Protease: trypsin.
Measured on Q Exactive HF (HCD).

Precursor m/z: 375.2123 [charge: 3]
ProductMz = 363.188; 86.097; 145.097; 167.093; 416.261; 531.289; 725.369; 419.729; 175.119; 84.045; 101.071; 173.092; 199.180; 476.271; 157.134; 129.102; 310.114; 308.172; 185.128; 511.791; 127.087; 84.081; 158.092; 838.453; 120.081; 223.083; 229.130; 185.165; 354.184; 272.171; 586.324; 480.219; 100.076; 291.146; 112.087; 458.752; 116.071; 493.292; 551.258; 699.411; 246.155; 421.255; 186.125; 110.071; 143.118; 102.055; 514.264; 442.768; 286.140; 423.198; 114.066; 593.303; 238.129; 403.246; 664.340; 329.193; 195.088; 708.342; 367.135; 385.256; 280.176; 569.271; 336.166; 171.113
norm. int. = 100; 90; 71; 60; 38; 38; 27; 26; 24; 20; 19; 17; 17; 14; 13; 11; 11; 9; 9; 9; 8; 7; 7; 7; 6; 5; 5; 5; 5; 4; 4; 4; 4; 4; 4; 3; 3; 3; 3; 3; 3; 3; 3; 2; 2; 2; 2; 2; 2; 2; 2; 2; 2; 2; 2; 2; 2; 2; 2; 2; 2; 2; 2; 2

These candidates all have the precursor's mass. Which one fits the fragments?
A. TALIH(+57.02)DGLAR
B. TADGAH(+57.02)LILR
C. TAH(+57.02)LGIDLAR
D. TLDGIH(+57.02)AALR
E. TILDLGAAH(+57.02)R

Candidate A, TALIH(+57.02)DGLAR. In terms of matched b and y ions, the counts are 11 for A, 4 for B, 5 for C, 2 for D and 2 for E.

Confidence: highly likely
Matched peaks: y1 (175.119), y2 (246.155), y4 (416.261), y5 (531.289), y6 (725.369), y6++ (363.188), y7 (838.453), y7++ (419.729), y8++ (476.271), y9++ (511.791), b2 (173.092), y1-NH3 (158.092), y2-NH3 (229.130), y5-NH3 (514.264), y6-NH3 (708.342), y6-H2O++ (354.184), a2 (145.097), internal GL-CO (143.118), internal AL-CO (157.134), internal GL (171.113), internal AL (185.128), internal IH(+57.02)-CO (280.176), internal DGL (286.140), internal IH(+57.02) (308.172), internal H(+57.02)D (310.114), internal H(+57.02)DG (367.135), internal LIH(+57.02) (421.255), internal IH(+57.02)D (423.198), internal IH(+57.02)DG (480.219), L/I immonium (86.097), H immonium (110.071), R-NH3 immonium (112.087)